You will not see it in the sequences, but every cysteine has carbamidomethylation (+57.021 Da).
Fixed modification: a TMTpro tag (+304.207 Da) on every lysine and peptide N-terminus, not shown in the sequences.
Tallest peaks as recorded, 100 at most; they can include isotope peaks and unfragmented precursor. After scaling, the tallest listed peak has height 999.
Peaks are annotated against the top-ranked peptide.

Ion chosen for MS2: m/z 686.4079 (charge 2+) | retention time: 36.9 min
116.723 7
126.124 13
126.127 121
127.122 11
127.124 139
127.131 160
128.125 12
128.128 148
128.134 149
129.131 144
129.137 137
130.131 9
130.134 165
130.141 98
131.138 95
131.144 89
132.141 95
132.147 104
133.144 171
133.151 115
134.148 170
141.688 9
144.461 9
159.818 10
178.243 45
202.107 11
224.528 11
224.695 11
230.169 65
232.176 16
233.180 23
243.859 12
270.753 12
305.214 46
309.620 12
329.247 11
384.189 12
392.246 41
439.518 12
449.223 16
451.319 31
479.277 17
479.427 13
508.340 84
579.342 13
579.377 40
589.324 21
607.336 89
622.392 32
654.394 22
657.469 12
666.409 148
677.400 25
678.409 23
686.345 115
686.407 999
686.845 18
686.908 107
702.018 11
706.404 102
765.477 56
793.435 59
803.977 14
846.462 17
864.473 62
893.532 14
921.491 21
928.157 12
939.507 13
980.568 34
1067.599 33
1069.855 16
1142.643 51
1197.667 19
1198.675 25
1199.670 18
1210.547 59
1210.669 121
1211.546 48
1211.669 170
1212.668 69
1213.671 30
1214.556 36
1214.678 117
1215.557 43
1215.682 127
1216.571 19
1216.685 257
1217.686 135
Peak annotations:
451.32,y1 +K
508.34,y2 +G
579.38,y3 +A
666.41,y4 +S
765.48,y5 +V
893.53,y6 +Q
980.57,y7 +S
392.25,b1 +S
479.28,b2 +S
607.34,b3 +Q
706.40,b4 +V
793.44,b5 +S
864.47,b6 +A
921.49,b7 +G
589.32,b3-H2O
846.46,b6-H2O
579.34,a3
678.41,a4
677.40,precursor-H2O^2+
686.41,precursor^2+
305.21,tag ion
126.12,reporter
126.13,reporter
127.12,reporter
127.12,reporter
127.13,reporter
128.13,reporter
128.13,reporter
128.13,reporter
129.13,reporter
129.14,reporter
130.13,reporter
130.13,reporter
130.14,reporter
131.14,reporter
131.14,reporter
132.14,reporter
132.15,reporter
133.14,reporter
133.15,reporter
134.15,reporter
686.91,precursor^2+ 13C
Sequence: SSQVSAGK
Confidence: 0.99
Molecular formula: C46[13C]14H104N12[15N]4O19
Calculated mass: 1370.8015 Da
Error: -0.2 ppm
Bonds covered: 7 of 7
Stretches of unproven order: none

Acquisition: Species of origin: Homo sapiens. Sample details: strain: GSC456; material: glioblastoma stem cells; health: glioblastoma; fraction: 04. The proteins were cleaved with trypsin. The instrument in this experiment was Orbitrap Fusion Lumos; ions were fragmented by HCD.